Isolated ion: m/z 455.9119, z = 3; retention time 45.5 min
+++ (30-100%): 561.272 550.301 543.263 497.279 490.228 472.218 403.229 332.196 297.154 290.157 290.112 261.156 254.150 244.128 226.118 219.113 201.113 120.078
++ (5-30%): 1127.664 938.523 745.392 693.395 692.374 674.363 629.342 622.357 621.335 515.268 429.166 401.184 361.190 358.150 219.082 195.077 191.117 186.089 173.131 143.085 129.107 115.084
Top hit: ASIM(+15.99)AAIAAFAANK, probability 99%
Calculated mass: 1364.7122 Da | Matched intensity: 62% | Cleavages seen: 8 of 13 | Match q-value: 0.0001 | Species: Oryctolagus cuniculus | Order not fixed by the main ion series: A1-A5, N13-K14
Explained peaks: y2 +NK at 261.156, y3 +A at 332.196, y4 +A at 403.229, y5 +F at 550.301, y6 +A at 621.335, y7 +A at 692.374, b5 at 490.228, b6 +A at 561.272, b7 +I at 674.363, b8 +A at 745.392, y2-NH3 at 244.128, b3-H2O at 254.150, b4-H2O at 401.184, b5-H2O at 472.218, b6-H2O at 543.263, int. AN at 186.089, int. AF-CO at 191.117, int. M(+15.99)A at 219.082, int. AF at 219.113, int. AAFA at 361.190, Imm-F at 120.078

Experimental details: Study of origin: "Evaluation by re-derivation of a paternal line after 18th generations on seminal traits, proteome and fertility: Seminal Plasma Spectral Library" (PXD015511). The sample was prepared from Oryctolagus cuniculus. Experimental condition: strain: paternal line R; material: seminal plasma; extract: 1D SDS-PAGE gel slices, in-gel trypsin digest. Proteins were cut into peptides with trypsin. The spectra were recorded on TripleTOF 5600.